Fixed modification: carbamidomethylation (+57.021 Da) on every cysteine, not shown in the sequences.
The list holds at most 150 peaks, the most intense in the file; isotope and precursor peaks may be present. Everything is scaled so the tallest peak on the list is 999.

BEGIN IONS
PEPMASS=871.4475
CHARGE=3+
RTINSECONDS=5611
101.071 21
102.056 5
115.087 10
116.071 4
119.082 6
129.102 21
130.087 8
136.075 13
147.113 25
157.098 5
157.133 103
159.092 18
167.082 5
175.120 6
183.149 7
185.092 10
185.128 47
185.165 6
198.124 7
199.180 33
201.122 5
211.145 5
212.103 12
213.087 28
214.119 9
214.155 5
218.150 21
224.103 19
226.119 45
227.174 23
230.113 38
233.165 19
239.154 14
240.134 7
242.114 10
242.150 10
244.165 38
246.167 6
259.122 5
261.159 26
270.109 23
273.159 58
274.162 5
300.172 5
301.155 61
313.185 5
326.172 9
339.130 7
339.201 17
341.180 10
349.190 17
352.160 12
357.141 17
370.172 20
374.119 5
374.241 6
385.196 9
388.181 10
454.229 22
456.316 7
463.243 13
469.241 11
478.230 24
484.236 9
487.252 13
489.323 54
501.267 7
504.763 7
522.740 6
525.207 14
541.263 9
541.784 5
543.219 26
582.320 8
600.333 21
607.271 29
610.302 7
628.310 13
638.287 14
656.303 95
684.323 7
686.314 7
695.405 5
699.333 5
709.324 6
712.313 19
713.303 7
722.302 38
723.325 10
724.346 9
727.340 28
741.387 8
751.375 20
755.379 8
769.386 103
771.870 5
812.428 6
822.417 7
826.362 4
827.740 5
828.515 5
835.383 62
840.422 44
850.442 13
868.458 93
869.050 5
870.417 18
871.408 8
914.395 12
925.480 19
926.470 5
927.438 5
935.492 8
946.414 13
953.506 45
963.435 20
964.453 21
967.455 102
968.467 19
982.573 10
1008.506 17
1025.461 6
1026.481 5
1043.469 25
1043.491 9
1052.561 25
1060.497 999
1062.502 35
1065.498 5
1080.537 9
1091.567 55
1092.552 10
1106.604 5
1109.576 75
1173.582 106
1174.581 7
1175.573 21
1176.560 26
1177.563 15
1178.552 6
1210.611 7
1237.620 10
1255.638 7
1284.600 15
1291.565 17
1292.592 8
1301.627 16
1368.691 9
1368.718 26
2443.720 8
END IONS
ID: ALPDGSWIIVGTTQLPQLDEEMAK
Posterior probability: 99%
PTMs: none
Formula: C116H186N28O38S
Theoretical neutral mass: 2611.3204 Da
Explained intensity: 59%
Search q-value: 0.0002
From protein: MIP05510p (CG12973, Q9VP43)
Species: Drosophila melanogaster
Observed mass: 2611.321 Da
Order not shown by the fragments: A1-L2, P3-G5, V10-T13
Matched peaks:
1060.497: y_9
1173.582: y_10
157.133: a_2
656.303: int(PDGSWI)
835.383: y_7
185.128: b_2
226.119: int(PQ)
953.506: b_9
840.422: b_8
230.113: int(TQ)
722.302: y_6
199.180: int(II-CO)
607.271: y_5
727.340: b_7
213.087: int(PD)
543.219: int(PDGSW)
1043.469: y_9-NH3
147.113: y_1
478.230: y_4
270.109: int(PDG)
227.174: int(II)
454.229: b_5
218.150: y_2
101.071: imm(Q)
129.102: y_1-H2O
963.435: y_8
712.313: int(PQLDEE)
159.092: imm(W)
357.141: int(PDGS)
339.201: int(QLP)
349.190: y_3
1301.627: y_11
1284.600: y_11-NH3
946.414: y_8-NH3
212.103: int(TQ-H2O)
242.150: int(QL)
185.092: int(PD-CO)
388.181: int(GTTQ)
326.172: int(LPD)
541.263: b_6
130.087: y_1-NH3
935.492: b_9-H2O
183.149: int(LP-CO)
822.417: b_8-H2O
198.124: int(PQ-CO)
1174.581: y_10 isotope
812.428: a_8
709.324: b_7-H2O
771.870: y_14-H2O 2+
211.145: int(LP)
157.098: int(VG)
102.056: imm(E)
300.172: int(WI)
214.155: int(QL-CO)
374.119: int(DEE)
201.122: y_2-NH3

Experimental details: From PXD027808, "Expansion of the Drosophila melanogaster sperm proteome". Origin (species): Drosophila melanogaster. Conditions of this sample: strain: w1118; material: sperm from seminal vesicles; time: 7 days old; medium: cornmeal medium. The digestion used trypsin. Note that the instrument was Q Exactive.